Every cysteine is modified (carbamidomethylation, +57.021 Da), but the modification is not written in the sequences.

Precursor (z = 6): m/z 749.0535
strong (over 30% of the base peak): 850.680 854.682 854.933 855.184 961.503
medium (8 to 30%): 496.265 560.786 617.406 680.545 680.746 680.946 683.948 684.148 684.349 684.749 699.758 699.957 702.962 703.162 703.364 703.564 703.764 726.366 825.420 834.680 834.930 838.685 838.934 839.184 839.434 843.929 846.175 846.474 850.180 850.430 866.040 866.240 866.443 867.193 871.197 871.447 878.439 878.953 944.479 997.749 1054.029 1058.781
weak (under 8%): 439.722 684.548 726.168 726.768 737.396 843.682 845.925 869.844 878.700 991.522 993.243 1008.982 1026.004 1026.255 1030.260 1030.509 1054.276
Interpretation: LGEHNIDVLEGNEQFINAAK[Methyl]IITHPNFNGNTLDNDIMLIK
Estimated confidence: very low
Runners-up: LGEHNIDVLEGNE[Methyl]QFINAAKIITHPNFNGNTLDNDIMLIK (very low)
Neutral mass: 4488.277 Da
Fragment assignments (first sequence): [(617.406, "y5"), (846.474, "y7"), (961.503, "y8"), (878.439, "b8"), (439.722, "b8++"), (991.522, "b9"), (496.265, "b9++"), (560.786, "b10++"), (944.479, "y8-NH3")]

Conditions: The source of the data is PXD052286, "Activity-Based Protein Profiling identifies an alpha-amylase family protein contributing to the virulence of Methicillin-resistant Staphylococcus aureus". Organism: Staphylococcus aureus. Sample conditions: strain: USA300 JE2; material: cells; medium: tryptic soy agar with 100 mM MgCl2; time: 24 h growth; extract: streptavidin enrichment of probe-labelled proteins. Peptides were generated by digestion with trypsin. Tandem mass spectra were obtained on LTQ Orbitrap by means of CID fragmentation.